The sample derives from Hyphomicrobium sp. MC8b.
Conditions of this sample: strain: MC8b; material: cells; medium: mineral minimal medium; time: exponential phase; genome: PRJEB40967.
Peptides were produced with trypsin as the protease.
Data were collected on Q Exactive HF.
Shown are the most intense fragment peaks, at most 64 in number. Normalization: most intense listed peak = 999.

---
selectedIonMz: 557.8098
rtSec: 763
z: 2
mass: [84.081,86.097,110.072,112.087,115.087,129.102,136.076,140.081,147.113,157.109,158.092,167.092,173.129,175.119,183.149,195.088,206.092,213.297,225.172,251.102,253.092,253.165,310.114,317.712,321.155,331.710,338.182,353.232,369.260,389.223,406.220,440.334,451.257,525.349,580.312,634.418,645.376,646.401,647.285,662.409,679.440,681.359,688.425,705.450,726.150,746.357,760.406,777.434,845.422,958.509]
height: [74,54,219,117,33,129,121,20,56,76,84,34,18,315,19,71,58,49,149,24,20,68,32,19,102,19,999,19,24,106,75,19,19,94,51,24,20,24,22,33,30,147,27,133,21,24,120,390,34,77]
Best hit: RLVVGHDYR (about even); alternatively RIVVGHDYR (about even)
Neutral mass: 1113.605 Da
Peak assignments (top candidate):
86.097,Imm-L/I
110.072,Imm-H
112.087,Imm-R-NH3
136.076,Imm-Y
157.109,y1-H2O
158.092,y1-NH3
167.092,int(GH-CO)
175.119,y1
195.088,int(GH)
253.092,int(HD)
253.165,b2-NH3
310.114,int(GHD)
321.155,y2-NH3
331.710,b6(2+)
338.182,y2
369.260,b3
389.223,b7(2+)
525.349,b5
634.418,a6
645.376,b6-NH3
647.285,y5
662.409,b6
746.357,y6
760.406,b7-NH3
777.434,b7
845.422,y7
958.509,y8